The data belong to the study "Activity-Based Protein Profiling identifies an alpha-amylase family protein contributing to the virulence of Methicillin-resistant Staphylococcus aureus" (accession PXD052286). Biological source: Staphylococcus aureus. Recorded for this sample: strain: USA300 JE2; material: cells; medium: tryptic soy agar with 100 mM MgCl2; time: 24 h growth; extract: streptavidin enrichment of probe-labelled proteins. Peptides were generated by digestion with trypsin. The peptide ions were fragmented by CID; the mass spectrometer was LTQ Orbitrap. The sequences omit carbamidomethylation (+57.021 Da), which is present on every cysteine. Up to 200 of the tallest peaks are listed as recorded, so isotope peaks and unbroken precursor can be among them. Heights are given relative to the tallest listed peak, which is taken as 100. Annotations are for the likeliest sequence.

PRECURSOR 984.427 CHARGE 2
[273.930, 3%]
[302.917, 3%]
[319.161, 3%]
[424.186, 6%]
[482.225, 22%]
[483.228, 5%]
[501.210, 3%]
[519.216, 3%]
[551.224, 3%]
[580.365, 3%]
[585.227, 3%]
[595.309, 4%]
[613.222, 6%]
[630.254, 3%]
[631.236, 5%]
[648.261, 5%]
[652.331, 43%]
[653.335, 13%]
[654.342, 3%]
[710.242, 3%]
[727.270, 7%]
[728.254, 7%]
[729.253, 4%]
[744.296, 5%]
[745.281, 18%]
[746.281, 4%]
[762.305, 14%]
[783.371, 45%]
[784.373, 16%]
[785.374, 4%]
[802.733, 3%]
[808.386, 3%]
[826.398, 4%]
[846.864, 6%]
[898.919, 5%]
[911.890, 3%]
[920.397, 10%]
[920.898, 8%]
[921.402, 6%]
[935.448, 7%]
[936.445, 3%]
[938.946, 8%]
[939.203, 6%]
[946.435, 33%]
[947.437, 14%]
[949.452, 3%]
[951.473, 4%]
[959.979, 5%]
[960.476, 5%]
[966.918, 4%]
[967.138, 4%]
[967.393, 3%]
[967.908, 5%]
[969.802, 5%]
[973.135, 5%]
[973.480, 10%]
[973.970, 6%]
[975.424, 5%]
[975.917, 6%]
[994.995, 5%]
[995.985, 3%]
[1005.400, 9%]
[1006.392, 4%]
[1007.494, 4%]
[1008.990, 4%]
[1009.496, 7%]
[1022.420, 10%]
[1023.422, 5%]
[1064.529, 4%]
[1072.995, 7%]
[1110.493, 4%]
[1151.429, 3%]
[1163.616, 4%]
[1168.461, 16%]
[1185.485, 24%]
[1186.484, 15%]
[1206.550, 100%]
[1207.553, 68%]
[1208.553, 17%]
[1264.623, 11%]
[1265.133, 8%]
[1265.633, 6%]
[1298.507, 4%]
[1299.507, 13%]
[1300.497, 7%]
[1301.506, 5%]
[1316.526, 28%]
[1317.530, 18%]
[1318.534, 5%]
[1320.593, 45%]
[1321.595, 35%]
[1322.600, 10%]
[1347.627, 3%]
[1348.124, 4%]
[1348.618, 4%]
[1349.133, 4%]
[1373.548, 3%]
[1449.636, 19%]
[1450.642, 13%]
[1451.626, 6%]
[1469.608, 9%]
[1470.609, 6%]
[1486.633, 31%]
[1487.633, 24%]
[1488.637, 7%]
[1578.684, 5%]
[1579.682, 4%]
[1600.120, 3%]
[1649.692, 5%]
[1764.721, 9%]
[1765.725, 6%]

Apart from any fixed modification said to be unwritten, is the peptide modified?
Nope.

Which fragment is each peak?
319.161 y3+ +DGK, 482.225 y4+ +Y, 595.309 y5+ +I, 652.331 y6+ +G, 783.371 y7+ +M, 946.435 y8+ +Y, 1206.550 y10+ +PY, 1320.593 y11+ +N, 1449.636 y12+ +E, 1578.684 y13+ +E, 846.864 y14++ +N, 920.397 y15++ +F, 519.216 b5+, 648.261 b6+ +E, 762.305 b7+ +N, 1022.420 b9+ +PY, 1185.485 b10+ +Y, 1316.526 b11+ +M, 1373.548 b12+ +G, 1486.633 b13+ +I, 1649.692 b14+ +Y, 1764.721 b15+ +D, 911.890 y15-NH3++, 501.210 b5-H2O+, 630.254 b6-H2O+, 631.236 b6-NH3+, 744.296 b7-H2O+, 745.281 b7-NH3+, 1005.400 b9-NH3+, 1168.461 b10-NH3+, 1298.507 b11-H2O+, 1299.507 b11-NH3+, 1469.608 b13-NH3+, 975.424 parent-H2O++, 424.186 int(PYY), 483.228 y4+ M+1, 653.335 y6+ M+1, 654.342 y6+ M+2, 746.281 b7-NH3+ M+1, 784.373 y7+ M+1, 785.374 y7+ M+2, 920.898 y15++ M+1, 921.402 y15++ M+2, 947.437 y8+ M+1, 975.917 parent-H2O++ M+1, 1023.422 b9+ M+1, 1186.484 b10+ M+1, 1207.553 y10+ M+1, 1208.553 y10+ M+2, 1317.530 b11+ M+1, 1318.534 b11+ M+2, 1321.595 y11+ M+1, 1322.600 y11+ M+2, 1450.642 y12+ M+1, 1470.609 b13-NH3+ M+1, 1487.633 b13+ M+1, 1488.637 b13+ M+2, 1579.682 y13+ M+1, 1765.725 b15+ M+1

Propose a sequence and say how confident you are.
GAFNEENPYYMGIYDGK - high

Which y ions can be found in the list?
y3, y4, y5, y6, y7, y8, y10, y11, y12, y13, y14 and y15.